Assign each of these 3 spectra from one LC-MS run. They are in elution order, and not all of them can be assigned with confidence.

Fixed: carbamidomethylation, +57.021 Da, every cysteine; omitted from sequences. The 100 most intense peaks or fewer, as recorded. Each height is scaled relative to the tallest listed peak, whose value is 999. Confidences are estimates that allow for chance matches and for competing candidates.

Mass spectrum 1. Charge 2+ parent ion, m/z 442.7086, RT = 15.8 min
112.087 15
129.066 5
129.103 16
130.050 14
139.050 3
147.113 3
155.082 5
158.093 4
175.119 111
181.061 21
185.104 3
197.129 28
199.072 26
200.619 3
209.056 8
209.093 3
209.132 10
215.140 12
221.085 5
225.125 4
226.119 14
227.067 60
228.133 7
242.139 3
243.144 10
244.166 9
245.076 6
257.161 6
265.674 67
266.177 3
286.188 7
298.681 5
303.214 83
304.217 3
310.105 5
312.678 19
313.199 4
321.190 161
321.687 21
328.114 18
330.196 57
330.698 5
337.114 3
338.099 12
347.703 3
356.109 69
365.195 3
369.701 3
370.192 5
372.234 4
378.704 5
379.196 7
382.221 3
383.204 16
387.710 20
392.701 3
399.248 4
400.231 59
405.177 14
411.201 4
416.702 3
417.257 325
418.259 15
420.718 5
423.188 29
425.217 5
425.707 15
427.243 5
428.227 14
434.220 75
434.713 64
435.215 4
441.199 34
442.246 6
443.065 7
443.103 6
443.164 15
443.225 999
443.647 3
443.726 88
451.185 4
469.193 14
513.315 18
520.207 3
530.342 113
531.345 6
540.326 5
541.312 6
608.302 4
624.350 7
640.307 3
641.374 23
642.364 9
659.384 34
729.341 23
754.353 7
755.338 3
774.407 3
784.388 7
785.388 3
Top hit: EFASSSTR [85%]
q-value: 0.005
Measured neutral mass: 883.403 Da
Assignments: 175.119 y1 +R, 608.302 y6, 158.093 y1-NH3, 112.087 imm(R-NH3)

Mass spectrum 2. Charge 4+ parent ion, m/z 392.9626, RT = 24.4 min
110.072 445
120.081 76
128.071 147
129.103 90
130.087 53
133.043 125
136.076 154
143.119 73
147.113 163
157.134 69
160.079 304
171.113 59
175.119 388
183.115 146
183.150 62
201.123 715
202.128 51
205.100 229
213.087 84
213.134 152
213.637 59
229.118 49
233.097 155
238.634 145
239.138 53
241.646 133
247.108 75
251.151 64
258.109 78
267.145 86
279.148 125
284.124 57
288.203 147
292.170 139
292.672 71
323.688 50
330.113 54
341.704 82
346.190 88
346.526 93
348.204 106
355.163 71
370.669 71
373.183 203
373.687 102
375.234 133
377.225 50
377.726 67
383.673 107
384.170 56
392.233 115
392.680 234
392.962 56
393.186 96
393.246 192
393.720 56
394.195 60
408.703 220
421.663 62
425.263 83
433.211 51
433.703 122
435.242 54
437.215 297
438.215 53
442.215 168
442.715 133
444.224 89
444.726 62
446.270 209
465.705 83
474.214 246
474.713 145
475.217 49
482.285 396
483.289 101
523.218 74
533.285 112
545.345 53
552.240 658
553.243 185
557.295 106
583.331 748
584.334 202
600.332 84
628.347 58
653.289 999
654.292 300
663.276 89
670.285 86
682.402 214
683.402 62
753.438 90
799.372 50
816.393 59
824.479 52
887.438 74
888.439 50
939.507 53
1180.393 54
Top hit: PIHQGPDAAVTGHIR [90%]
Measured neutral mass: 1567.821 Da
Assignments: 175.119 y1 +R, 288.203 y2 +I, 425.263 y3 +H, 213.134 y3++, 482.285 y4 +G, 241.646 y4++, 583.331 y5 +T, 292.170 y5++, 682.402 y6 +V, 341.704 y6++, 753.438 y7 +A, 377.225 y7++, 824.479 y8 +A, 939.507 y9 +D, 346.190 y10+++ +P, 348.204 b3 +PIH, 238.634 b4++ +Q, 533.285 b5 +G, 267.145 b5++, 373.183 b7++ +PD, 816.393 b8 +A, 408.703 b8++, 887.438 b9 +A, 444.224 b9++, 799.372 b8-NH3, 183.150 a2, 392.962 precursor++++, 258.109 int(DAA), 284.124 int(PDA), 355.163 int(PDAA), 110.072 imm(H), 213.637 y3++ 13C, 239.138 b4++ 13C, 292.672 y5++ 13C, 346.526 y10+++ 13C, 373.687 b7++ 13C, 444.726 b9++ 13C, 483.289 y4 13C, 584.334 y5 13C, 683.402 y6 13C, 888.439 b9 13C

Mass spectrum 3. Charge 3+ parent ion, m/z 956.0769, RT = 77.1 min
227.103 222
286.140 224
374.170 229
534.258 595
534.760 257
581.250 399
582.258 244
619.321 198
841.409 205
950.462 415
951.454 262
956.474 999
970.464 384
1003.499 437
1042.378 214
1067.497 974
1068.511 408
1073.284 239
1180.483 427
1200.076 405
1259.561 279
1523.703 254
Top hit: DMM(ox)SEIDRDGNGTVDFPEFLGMM(ox)AR [20%]; DMM(ox)SEIDRDGNGTVDFPEFLGM(ox)MAR [20%]; DM(ox)MSEIDRDGNGTVDFPEFLGMM(ox)AR [10%]; DM(ox)MSEIDRDGNGTVDFPEFLGM(ox)MAR [10%]
Measured neutral mass: 2865.209 Da
Assignments for the leading candidate: 581.250 y5, 841.409 y7 +FL, 970.464 y8 +E, 1067.497 y9 +P, 534.258 y9++, 227.103 int(PE), 374.170 int(FPE), 534.760 y9++ 13C, 582.258 y5 13C

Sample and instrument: In terms of species, the sample is from Homo sapiens. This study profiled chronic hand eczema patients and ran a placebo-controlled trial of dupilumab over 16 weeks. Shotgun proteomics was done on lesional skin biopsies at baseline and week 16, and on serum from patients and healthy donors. The sample was digested using trypsin. The mass spectrometer used was Orbitrap Exploris 480, with HCD as the fragmentation method.